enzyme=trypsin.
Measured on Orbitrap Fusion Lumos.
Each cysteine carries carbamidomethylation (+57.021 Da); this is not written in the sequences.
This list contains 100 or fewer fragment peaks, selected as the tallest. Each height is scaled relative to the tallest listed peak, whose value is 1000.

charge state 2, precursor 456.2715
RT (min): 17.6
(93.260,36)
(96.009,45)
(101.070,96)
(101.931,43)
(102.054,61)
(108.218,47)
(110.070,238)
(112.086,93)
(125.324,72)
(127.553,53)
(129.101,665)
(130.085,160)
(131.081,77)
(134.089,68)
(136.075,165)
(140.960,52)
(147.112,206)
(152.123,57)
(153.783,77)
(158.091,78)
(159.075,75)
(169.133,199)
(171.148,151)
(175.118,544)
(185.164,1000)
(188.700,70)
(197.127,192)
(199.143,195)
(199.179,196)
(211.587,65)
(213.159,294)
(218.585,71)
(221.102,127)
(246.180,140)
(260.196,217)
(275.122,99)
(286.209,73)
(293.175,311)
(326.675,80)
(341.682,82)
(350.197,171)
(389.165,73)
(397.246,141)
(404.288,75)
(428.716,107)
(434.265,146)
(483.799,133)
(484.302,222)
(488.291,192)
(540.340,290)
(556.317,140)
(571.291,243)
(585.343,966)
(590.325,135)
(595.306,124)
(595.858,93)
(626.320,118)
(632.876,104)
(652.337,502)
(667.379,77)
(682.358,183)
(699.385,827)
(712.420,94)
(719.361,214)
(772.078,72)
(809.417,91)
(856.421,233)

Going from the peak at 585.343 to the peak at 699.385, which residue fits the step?
Taking the difference yields 114.042, in agreement with asparagine (N), residue mass 114.043.

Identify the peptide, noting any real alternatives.
  LVNPANRK (90%)

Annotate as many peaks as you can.
147.112 -> y1+, 488.291 -> y4+, 585.343 -> y5+, 293.175 -> y5++, 699.385 -> y6+, 350.197 -> y6++, 213.159 -> b2+, 129.101 -> y1-H2O+, 130.085 -> y1-NH3+, 682.358 -> y6-NH3+, 341.682 -> y6-NH3++, 185.164 -> a2+, 112.086 -> R-NH3 immonium

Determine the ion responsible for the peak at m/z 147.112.
m/z 147.112 = y1+; the last residue (K), charge 1+.

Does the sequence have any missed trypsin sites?
Yes; the enzyme missed 1, after R7.

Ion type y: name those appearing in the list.
y1, y4, y5 and y6.

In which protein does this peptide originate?
succinate dehydrogenase (Fjoh_3325, A5FEM1), residues 24 to 31.